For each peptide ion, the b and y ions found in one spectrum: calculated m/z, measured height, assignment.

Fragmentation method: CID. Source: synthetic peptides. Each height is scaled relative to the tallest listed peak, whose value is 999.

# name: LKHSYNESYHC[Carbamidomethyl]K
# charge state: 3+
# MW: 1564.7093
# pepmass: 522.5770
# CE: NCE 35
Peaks
- x=222.605 y=10 (y3^2+)
- x=242.186 y=140 (b2)
- x=304.136 y=20 (y4^2+)
- x=307.143 y=50 (y2)
- x=347.652 y=40 (y5^2+)
- x=379.245 y=20 (b3)
- x=412.174 y=20 (y6^2+)
- x=436.717 y=80 (b7^2+)
- x=444.202 y=130 (y3)
- x=466.277 y=20 (b4)
- x=469.195 y=60 (y7^2+)
- x=480.233 y=90 (b8^2+)
- x=550.727 y=40 (y8^2+)
- x=561.764 y=60 (b9^2+)
- x=594.243 y=290 (y9^2+)
- x=607.266 y=90 (y4)
- x=629.341 y=20 (b5)
- x=630.294 y=100 (b10^2+)
- x=662.772 y=999 (y10^2+)
- x=694.298 y=120 (y5)
- x=710.309 y=80 (b11^2+)
- x=726.820 y=110 (y11^2+)
- x=823.340 y=30 (y6)
- x=872.426 y=30 (b7)
- x=937.383 y=20 (y7)
- x=1100.447 y=20 (y8)
- x=1187.479 y=10 (y9)

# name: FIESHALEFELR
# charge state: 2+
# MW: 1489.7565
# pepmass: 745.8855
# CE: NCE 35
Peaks
- x=261.160 y=70 (b2)
- x=288.203 y=260 (y2)
- x=390.202 y=50 (b3)
- x=417.246 y=70 (y3)
- x=439.243 y=10 (y7^2+)
- x=477.234 y=40 (b4)
- x=507.772 y=240 (y8^2+)
- x=551.288 y=300 (y9^2+)
- x=564.314 y=400 (y4)
- x=614.293 y=170 (b5)
- x=615.809 y=539 (y10^2+)
- x=658.830 y=20 (b11^2+)
- x=672.351 y=160 (y11^2+)
- x=685.330 y=410 (b6)
- x=693.357 y=420 (y5)
- x=798.414 y=210 (b7)
- x=806.441 y=749 (y6)
- x=877.478 y=999 (y7)
- x=927.457 y=270 (b8)
- x=1014.537 y=450 (y8)
- x=1074.526 y=90 (b9)
- x=1101.569 y=440 (y9)
- x=1203.568 y=320 (b10)
- x=1230.611 y=430 (y10)
- x=1316.652 y=80 (b11)

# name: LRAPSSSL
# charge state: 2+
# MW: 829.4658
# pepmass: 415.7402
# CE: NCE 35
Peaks
- x=132.102 y=250 (y1)
- x=219.134 y=659 (y2)
- x=263.161 y=110 (b5^2+)
- x=270.192 y=140 (b2)
- x=306.166 y=110 (y3)
- x=306.677 y=350 (b6^2+)
- x=341.230 y=719 (b3)
- x=350.193 y=639 (b7^2+)
- x=359.198 y=500 (y7^2+)
- x=393.198 y=509 (y4)
- x=525.314 y=829 (b5)
- x=612.346 y=999 (b6)
- x=699.378 y=949 (b7)
- x=717.389 y=140 (y7)

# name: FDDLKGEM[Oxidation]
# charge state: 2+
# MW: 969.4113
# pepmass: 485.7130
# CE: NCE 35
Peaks
- x=166.053 y=140 (y1)
- x=263.103 y=420 (b2)
- x=295.096 y=20 (y2)
- x=297.152 y=20 (y5^2+)
- x=352.117 y=120 (y3)
- x=354.665 y=40 (y6^2+)
- x=378.130 y=270 (b3)
- x=403.190 y=40 (b7^2+)
- x=412.179 y=30 (y7^2+)
- x=480.212 y=150 (y4)
- x=491.214 y=40 (b4)
- x=593.296 y=220 (y5)
- x=619.309 y=50 (b5)
- x=676.330 y=30 (b6)
- x=708.323 y=999 (y6)
- x=805.373 y=220 (b7)
- x=823.350 y=240 (y7)

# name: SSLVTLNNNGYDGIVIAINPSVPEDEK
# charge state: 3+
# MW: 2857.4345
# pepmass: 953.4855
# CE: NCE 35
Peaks
- x=387.224 y=50 (b4)
- x=391.182 y=10 (y3)
- x=450.719 y=30 (y8^2+)
- x=488.271 y=20 (b5)
- x=507.741 y=20 (y9^2+)
- x=520.225 y=30 (y4)
- x=564.283 y=40 (y10^2+)
- x=599.801 y=60 (y11^2+)
- x=601.356 y=90 (b6)
- x=617.278 y=999 (y5)
- x=656.343 y=30 (y12^2+)
- x=715.398 y=40 (b7)
- x=716.346 y=90 (y6)
- x=790.930 y=10 (y15^2+)
- x=803.378 y=30 (y7)
- x=829.441 y=30 (b8)
- x=900.431 y=410 (y8)
- x=929.975 y=90 (y17^2+)
- x=943.484 y=20 (b9)
- x=1000.506 y=20 (b10)
- x=1014.474 y=240 (y9)
- x=1015.507 y=70 (y19^2+)
- x=1072.529 y=30 (y20^2+)
- x=1127.558 y=210 (y10)
- x=1129.550 y=60 (y21^2+)
- x=1198.595 y=120 (y11)
- x=1236.616 y=40 (y23^2+)
- x=1278.596 y=20 (b12)
- x=1311.679 y=30 (y12)
- x=1335.618 y=40 (b13)
- x=1342.693 y=10 (y25^2+)
- x=1410.747 y=20 (y13)
- x=1448.702 y=120 (b14)
- x=1547.770 y=70 (b15)
- x=1660.854 y=110 (b16)
- x=1731.891 y=30 (b17)
- x=1844.975 y=140 (b18)
- x=1959.018 y=80 (b19)

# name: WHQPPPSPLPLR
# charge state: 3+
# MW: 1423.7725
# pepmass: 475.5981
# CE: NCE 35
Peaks
- x=298.200 y=391 (y5^2+)
- x=324.146 y=391 (b2)
- x=372.185 y=87 (b6^2+)
- x=385.256 y=261 (y3)
- x=415.701 y=565 (b7^2+)
- x=438.769 y=43 (y8^2+)
- x=452.204 y=130 (b3)
- x=464.227 y=999 (b8^2+)
- x=498.340 y=130 (y4)
- x=520.769 y=130 (b9^2+)
- x=549.257 y=87 (b4)
- x=595.393 y=391 (y5)
- x=682.425 y=87 (y6)
- x=830.394 y=130 (b7)

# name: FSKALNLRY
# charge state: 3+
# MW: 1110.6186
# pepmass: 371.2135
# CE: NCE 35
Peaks
- x=182.081 y=30 (y1)
- x=226.137 y=20 (y3^2+)
- x=235.108 y=50 (b2)
- x=274.166 y=30 (b5^2+)
- x=283.158 y=30 (y4^2+)
- x=331.187 y=30 (b6^2+)
- x=338.182 y=70 (y2)
- x=339.700 y=20 (y5^2+)
- x=363.203 y=20 (b3)
- x=434.240 y=10 (b4)
- x=439.266 y=260 (y7^2+)
- x=451.266 y=180 (y3)
- x=465.780 y=50 (b8^2+)
- x=482.782 y=999 (y8^2+)
- x=547.324 y=40 (b5)
- x=565.309 y=80 (y4)
- x=661.367 y=10 (b6)
- x=749.430 y=20 (y6)

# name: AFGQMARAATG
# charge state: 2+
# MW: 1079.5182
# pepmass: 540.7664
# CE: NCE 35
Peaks
- x=177.087 y=130 (y2)
- x=219.113 y=80 (b2)
- x=248.124 y=20 (y3)
- x=276.134 y=20 (b3)
- x=319.161 y=30 (y4)
- x=381.689 y=20 (b7^2+)
- x=403.203 y=30 (y8^2+)
- x=404.193 y=100 (b4)
- x=417.208 y=60 (b8^2+)
- x=431.714 y=90 (y9^2+)
- x=452.727 y=330 (b9^2+)
- x=475.262 y=150 (y5)
- x=503.250 y=999 (b10^2+)
- x=505.248 y=90 (y10^2+)
- x=535.233 y=30 (b5)
- x=546.299 y=80 (y6)
- x=606.270 y=90 (b6)
- x=677.340 y=180 (y7)
- x=762.372 y=140 (b7)
- x=805.398 y=30 (y8)
- x=833.409 y=80 (b8)
- x=862.420 y=210 (y9)
- x=904.446 y=699 (b9)

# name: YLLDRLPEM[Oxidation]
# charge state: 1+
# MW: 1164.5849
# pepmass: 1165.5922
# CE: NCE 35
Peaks
- x=390.239 y=20 (b3)
- x=392.149 y=30 (y3)
- x=505.233 y=30 (y4)
- x=661.334 y=609 (y5)
- x=774.451 y=270 (b6)
- x=776.361 y=10 (y6)
- x=871.504 y=20 (b7)
- x=889.445 y=20 (y7)
- x=1000.546 y=999 (b8)
- x=1002.529 y=30 (y8)

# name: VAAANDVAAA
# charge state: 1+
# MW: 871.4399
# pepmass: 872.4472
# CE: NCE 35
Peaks
- x=313.187 y=10 (b4)
- x=427.230 y=30 (b5)
- x=542.257 y=140 (b6)
- x=560.267 y=20 (y6)
- x=631.305 y=50 (y7)
- x=641.325 y=310 (b7)
- x=702.342 y=80 (y8)
- x=712.362 y=579 (b8)
- x=783.400 y=999 (b9)

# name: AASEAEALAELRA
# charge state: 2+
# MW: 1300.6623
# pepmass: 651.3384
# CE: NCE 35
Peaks
- x=246.156 y=30 (y2)
- x=359.240 y=50 (y3)
- x=430.193 y=10 (b5)
- x=488.283 y=110 (y4)
- x=559.320 y=150 (y5)
- x=580.301 y=20 (y11^2+)
- x=606.815 y=999 (b12^2+)
- x=615.820 y=20 (y12^2+)
- x=630.273 y=50 (b7)
- x=672.404 y=60 (y6)
- x=743.441 y=140 (y7)
- x=814.394 y=90 (b9)
- x=872.484 y=50 (y8)
- x=943.521 y=70 (y9)
- x=1056.521 y=60 (b11)

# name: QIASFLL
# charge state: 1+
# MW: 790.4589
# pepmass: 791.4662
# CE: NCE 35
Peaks
- x=242.150 y=20 (b2)
- x=245.186 y=20 (y2)
- x=313.187 y=70 (b3)
- x=392.254 y=20 (y3)
- x=400.219 y=60 (b4)
- x=479.286 y=50 (y4)
- x=547.287 y=310 (b5)
- x=550.324 y=130 (y5)
- x=660.372 y=999 (b6)
- x=663.408 y=10 (y6)

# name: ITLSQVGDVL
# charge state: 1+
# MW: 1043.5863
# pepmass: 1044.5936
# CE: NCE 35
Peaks
- x=502.287 y=60 (y5)
- x=543.314 y=70 (b5)
- x=630.346 y=60 (y6)
- x=642.382 y=180 (b6)
- x=699.404 y=150 (b7)
- x=717.378 y=80 (y7)
- x=814.430 y=300 (b8)
- x=830.462 y=40 (y8)
- x=913.499 y=999 (b9)
- x=931.509 y=20 (y9)

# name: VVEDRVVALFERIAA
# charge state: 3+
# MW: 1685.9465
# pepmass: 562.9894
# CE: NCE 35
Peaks
- x=199.144 y=20 (b2)
- x=349.695 y=20 (b6^2+)
- x=353.698 y=80 (y6^2+)
- x=399.229 y=60 (b7^2+)
- x=410.240 y=50 (y7^2+)
- x=430.277 y=70 (y4)
- x=434.748 y=80 (b8^2+)
- x=445.758 y=50 (y8^2+)
- x=491.290 y=300 (b9^2+)
- x=495.293 y=20 (y9^2+)
- x=544.827 y=100 (y10^2+)
- x=559.320 y=10 (y5)
- x=599.315 y=10 (b5)
- x=629.346 y=50 (b11^2+)
- x=680.391 y=20 (y12^2+)
- x=698.383 y=40 (b6)
- x=706.388 y=280 (y6)
- x=707.396 y=300 (b12^2+)
- x=744.912 y=390 (y13^2+)
- x=763.938 y=999 (b13^2+)
- x=794.446 y=30 (y14^2+)
- x=797.452 y=40 (b7)
- x=799.457 y=599 (b14^2+)
- x=819.472 y=40 (y7)
- x=868.489 y=80 (b8)
- x=890.509 y=50 (y8)
- x=981.573 y=50 (b9)